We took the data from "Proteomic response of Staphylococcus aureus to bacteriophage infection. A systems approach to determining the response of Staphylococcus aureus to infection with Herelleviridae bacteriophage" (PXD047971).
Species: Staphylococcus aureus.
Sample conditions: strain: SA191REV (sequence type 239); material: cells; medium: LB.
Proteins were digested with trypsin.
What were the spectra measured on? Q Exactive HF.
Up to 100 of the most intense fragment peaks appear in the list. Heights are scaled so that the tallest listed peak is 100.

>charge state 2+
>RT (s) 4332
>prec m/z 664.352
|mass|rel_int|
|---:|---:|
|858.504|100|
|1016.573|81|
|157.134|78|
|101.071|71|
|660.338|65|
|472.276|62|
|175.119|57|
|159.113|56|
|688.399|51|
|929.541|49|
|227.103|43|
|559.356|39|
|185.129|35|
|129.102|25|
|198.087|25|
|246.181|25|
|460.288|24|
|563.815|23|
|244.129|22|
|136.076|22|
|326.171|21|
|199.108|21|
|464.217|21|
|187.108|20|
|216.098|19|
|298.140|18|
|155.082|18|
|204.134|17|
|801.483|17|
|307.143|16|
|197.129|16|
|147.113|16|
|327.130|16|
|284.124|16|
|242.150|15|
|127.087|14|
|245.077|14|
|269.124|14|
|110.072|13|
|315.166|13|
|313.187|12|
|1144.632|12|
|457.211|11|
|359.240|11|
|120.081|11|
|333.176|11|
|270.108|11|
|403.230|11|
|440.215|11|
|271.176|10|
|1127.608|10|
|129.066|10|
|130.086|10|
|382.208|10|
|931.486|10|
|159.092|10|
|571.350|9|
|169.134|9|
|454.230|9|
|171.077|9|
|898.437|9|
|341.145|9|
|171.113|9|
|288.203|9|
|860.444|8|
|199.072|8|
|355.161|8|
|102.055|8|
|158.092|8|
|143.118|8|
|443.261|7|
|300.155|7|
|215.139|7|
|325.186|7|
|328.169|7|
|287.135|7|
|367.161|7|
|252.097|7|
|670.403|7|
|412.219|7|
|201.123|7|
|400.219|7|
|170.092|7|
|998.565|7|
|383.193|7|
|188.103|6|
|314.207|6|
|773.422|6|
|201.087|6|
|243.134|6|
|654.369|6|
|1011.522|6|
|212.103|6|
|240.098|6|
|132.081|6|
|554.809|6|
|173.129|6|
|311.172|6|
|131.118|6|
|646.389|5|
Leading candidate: IGPEASIPVMEGK
Match confidence: probable, 90%
Mods: none | Molecular formula: C58H98N14O19S | Monoisotopic mass: 1326.6853 Da | Explained intensity: 13% | Neutral mass: 1326.689 Da | Termini: one end was not made by the enzyme
Fragment assignments:
| m/z | ion |
|---|---|
| 147.11 | y1 |
| 204.13 | y2 |
| 333.18 | y3 |
| 464.22 | y4 |
| 660.34 | y6 |
| 773.42 | y7 |
| 931.49 | y9 |
| 171.11 | b2 |
| 129.10 | y1-H2O |
| 130.09 | y1-NH3 |
| 187.11 | y2-NH3 |
| 315.17 | y3-H2O |
| 143.12 | a2 |
| 102.06 | imm(E) |